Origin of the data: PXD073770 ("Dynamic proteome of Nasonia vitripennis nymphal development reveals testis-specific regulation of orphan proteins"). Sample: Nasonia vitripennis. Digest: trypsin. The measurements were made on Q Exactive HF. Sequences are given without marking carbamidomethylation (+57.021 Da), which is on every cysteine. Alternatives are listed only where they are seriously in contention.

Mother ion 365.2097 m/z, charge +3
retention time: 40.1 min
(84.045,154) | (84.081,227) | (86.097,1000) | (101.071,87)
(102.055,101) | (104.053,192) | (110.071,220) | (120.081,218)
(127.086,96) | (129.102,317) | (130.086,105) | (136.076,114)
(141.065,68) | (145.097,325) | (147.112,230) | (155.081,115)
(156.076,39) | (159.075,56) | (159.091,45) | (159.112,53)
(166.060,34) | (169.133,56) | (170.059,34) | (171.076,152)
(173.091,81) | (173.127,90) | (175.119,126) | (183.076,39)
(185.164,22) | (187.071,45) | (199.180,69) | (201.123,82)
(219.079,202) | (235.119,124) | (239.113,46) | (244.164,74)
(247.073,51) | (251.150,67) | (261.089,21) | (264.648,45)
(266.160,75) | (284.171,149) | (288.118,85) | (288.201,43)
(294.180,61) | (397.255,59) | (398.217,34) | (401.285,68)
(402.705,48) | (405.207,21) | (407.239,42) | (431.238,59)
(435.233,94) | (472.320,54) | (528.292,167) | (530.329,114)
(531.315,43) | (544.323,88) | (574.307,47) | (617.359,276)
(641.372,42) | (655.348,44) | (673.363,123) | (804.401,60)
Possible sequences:
1) QAGPVLPHFK (confidence 99%)
Molecular formula: C52H80N14O12
Precursor mass error: -0.7 ppm
Intensity explained: 45%
Bond coverage: 5 of 9
Measured neutral mass: 1092.607 Da
Residues the ladder does not order: Q1-V5
Fragment matches:
* 86.097 = imm L/I
* 129.102 = y1-H2O
* 147.112 = y1
* 84.081 = imm K-NH3
* 110.071 = imm H
* 120.081 = imm F
* 528.292 = y4
* 84.045 = imm Q-NH3
* 130.086 = y1-NH3
* 435.233 = b5-H2O
* 544.323 = int PVLPH
* 101.071 = a1
* 294.180 = y2
* 431.238 = y3
* 239.113 = b3-H2O
* 264.648 = y4^2+
* 641.372 = y5
* 183.076 = b2-NH3